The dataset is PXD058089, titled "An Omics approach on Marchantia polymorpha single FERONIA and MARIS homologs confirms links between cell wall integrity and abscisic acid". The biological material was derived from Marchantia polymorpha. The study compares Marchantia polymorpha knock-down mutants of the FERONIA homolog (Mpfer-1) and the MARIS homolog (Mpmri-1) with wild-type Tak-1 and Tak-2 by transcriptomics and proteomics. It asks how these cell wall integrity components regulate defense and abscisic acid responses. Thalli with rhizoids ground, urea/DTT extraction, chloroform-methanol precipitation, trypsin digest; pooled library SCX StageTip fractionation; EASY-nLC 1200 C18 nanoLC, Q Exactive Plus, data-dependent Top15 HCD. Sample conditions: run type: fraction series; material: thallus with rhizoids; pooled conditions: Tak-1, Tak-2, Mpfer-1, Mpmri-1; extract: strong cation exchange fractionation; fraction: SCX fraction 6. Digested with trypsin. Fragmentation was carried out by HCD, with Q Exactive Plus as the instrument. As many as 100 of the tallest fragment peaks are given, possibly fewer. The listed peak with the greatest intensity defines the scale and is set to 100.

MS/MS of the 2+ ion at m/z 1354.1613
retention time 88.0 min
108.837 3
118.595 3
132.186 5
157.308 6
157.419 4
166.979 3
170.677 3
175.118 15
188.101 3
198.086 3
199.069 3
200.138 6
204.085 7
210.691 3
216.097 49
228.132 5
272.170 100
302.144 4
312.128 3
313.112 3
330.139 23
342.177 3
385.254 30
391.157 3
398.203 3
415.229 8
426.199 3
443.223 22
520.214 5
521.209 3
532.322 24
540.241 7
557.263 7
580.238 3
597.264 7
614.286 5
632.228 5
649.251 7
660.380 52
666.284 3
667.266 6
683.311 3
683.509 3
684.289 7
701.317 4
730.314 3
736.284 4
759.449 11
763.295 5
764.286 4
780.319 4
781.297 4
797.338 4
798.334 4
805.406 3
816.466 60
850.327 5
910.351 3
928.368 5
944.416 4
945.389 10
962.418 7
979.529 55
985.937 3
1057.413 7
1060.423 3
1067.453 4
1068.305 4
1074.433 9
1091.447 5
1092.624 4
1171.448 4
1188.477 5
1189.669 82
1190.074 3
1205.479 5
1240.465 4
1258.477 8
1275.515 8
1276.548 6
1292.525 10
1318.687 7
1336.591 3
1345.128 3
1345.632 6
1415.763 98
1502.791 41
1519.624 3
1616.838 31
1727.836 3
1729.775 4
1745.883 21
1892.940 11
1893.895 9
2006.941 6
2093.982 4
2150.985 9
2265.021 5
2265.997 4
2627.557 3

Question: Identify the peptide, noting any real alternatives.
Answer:
#1 NTNINGSNFENSPEPIYGVQFLPR (99%)

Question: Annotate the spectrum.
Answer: y(2) at 272.170; y(12) at 1415.763; y(10) at 1189.669; y(7) at 816.466; y(8) at 979.529; y(5) at 660.380; b(2) at 216.097; y(13) at 1502.791; y(14) at 1616.838; y(3) at 385.254; y(4) at 532.322; b(3) at 330.139; b(4) at 443.223; y(15) at 1745.883; y(1) at 175.118; y(16) at 1892.940; y(6) at 759.449; b(10)-NH3 at 1074.433; b(12)-NH3 at 1275.515; a(4) at 415.229; b(7)-NH3 at 684.289; b(5)-NH3 at 540.241; b(9) at 962.418; b(6)-NH3 at 597.264; b(5) at 557.263; precursor-NH3^2 at 1345.632; internal NI-CO at 200.138; internal NI at 228.132; b(6) at 614.286; b(11)-NH3 at 1188.477; a(3) at 302.144; b(7) at 701.317; b(8)-NH3 at 798.334; b(9)-H2O at 944.416; y(9) at 1092.624; b(3)-H2O at 312.128; b(2)-NH3 at 199.069; b(3)-NH3 at 313.112; a(2) at 188.101; b(7)-H2O at 683.311; internal NIN at 342.177; internal NFE at 391.157; b(2)-H2O at 198.086; b(4)-NH3 at 426.199

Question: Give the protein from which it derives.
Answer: assimilatory sulfite reductase (ferredoxin) (AXG93_2520s1130, A0A176W3K7), residues 373 to 396 (not unique: other genes encoding it, 1).